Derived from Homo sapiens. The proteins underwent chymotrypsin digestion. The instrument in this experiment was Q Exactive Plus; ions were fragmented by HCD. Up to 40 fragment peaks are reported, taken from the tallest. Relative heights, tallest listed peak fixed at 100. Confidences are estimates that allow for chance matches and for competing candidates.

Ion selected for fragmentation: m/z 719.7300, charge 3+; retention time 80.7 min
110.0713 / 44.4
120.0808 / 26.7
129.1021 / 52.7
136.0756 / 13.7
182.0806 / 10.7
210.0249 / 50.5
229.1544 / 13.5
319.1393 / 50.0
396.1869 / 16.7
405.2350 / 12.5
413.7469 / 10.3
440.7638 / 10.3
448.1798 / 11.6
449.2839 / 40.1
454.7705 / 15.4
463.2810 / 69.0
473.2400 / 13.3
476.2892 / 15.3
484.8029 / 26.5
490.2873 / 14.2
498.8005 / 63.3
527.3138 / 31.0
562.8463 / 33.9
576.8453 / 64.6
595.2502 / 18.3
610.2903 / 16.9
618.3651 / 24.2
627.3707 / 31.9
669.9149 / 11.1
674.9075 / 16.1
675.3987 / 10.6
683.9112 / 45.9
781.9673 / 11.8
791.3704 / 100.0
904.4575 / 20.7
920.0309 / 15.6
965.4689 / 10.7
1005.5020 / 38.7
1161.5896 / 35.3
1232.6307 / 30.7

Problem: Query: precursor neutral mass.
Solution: (m/z − 1.00728) × 3 = 2156.168 Da.

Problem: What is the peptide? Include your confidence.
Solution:
1) IRAKKDNVAGVTLPVFEHY: 0.99

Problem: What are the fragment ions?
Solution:
immonium H 110.0713
immonium F 120.0808
immonium Y 136.0756
y1 182.0806
y2 319.1393
y6++ 396.1869
b7-NH3++ 405.2350
b7++ 413.7469
y3 448.1798
b8-NH3++ 454.7705
b8++ 463.2810
int PVFE 473.2400
b9-NH3++ 490.2873
b9++ 498.8005
b10++ 527.3138
b11++ 576.8453
y4 595.2502
b12-H2O++ 618.3651
b12++ 627.3707
b13-H2O++ 674.9075
b13-NH3++ 675.3987
b13++ 683.9112
b15++ 781.9673
y6 791.3704
y7 904.4575
b17++ 920.0309
y8 1005.5020
y10 1161.5896
y11 1232.6307

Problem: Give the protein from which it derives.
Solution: V-type proton ATPase subunit D (ATP6V1D, Q9Y5K8), residues 94 to 112.